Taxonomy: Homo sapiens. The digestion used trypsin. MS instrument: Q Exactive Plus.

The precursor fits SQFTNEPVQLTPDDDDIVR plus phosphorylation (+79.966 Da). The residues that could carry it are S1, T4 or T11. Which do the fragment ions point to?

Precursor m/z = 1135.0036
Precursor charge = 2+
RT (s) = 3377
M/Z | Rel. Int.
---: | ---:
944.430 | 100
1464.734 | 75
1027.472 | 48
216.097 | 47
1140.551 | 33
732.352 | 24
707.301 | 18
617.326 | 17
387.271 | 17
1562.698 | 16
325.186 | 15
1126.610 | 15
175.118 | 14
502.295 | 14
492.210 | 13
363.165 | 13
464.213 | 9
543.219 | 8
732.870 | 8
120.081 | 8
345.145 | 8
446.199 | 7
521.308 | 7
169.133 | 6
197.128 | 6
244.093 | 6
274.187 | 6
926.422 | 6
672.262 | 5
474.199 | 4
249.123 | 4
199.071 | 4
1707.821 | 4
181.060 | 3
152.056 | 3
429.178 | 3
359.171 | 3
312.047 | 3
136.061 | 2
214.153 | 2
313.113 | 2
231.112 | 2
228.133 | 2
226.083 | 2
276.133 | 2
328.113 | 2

A fit to b4 at 464.213, b6 at 707.301 and y13 at 1562.698 is obtained with T11 and not with T4. Modification at T11 explains b2 at 216.097, b6 at 707.301 and y13 at 1562.698; modification at S1 does not. The position is T11, as in SQFTNEPVQLT[+79.9663]PDDDDIVR.

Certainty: 99%
Ions assigned:
  120.08 imm(F)
  169.13 internal PV-CO
  175.12 y1
  197.13 internal PV
  199.07 b2-NH3
  216.10 b2
  226.08 internal NE-H2O
  228.13 internal VQ
  231.11 internal FT-H2O
  244.09 internal NE
  249.12 internal FT
  274.19 y2
  276.13 internal QF
  325.19 internal PVQ
  328.11 internal PDD
  363.17 b3
  387.27 y3
  446.20 b4-H2O
  464.21 b4
  492.21 internal FTNE
  502.30 y4
  617.33 y5
  707.30 b6
  732.35 y6
  732.87 y13-H3PO4^2+
  926.42 y8-H2O
  944.43 y8
  1027.47 y17^2+
  1140.55 y10-H3PO4
  1464.73 y13-H3PO4
  1562.70 y13
  1707.82 y15-H3PO4